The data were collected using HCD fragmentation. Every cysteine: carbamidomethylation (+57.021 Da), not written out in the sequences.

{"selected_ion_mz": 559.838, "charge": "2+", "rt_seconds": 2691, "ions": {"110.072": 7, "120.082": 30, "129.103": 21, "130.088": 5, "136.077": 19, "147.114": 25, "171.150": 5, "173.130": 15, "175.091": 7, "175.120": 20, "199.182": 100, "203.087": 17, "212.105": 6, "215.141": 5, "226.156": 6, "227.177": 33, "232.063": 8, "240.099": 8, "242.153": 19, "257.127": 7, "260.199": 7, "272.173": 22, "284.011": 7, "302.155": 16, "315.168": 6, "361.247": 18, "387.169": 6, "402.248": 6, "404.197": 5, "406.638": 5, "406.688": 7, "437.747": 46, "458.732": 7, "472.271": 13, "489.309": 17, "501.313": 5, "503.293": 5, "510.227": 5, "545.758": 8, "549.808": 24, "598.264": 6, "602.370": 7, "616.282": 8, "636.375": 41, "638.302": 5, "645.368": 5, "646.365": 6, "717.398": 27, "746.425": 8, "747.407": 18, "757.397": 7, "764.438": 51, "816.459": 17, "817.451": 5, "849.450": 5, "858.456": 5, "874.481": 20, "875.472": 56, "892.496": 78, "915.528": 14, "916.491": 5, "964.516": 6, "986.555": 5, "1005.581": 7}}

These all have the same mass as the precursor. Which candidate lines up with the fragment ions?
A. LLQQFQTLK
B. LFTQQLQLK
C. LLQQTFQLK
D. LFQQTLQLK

LLQQFQTLK, candidate A.

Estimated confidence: high, 99%
Identified fragments:
m/z 120.082: imm(F)
m/z 129.103: y1-H2O
m/z 130.088: y1-NH3
m/z 147.114: y1
m/z 199.182: a2
m/z 215.141: int(TL)
m/z 227.177: b2
m/z 242.153: int(LQ)
m/z 257.127: int(QQ)
m/z 260.199: y2
m/z 361.247: y3
m/z 404.197: int(QQF)
m/z 437.747: y7-H2O++
m/z 489.309: y4
m/z 503.293: y8++
m/z 636.375: y5
m/z 746.425: y6-H2O
m/z 747.407: y6-NH3
m/z 764.438: y6
m/z 874.481: y7-H2O
m/z 875.472: y7-NH3
m/z 892.496: y7
m/z 1005.581: y8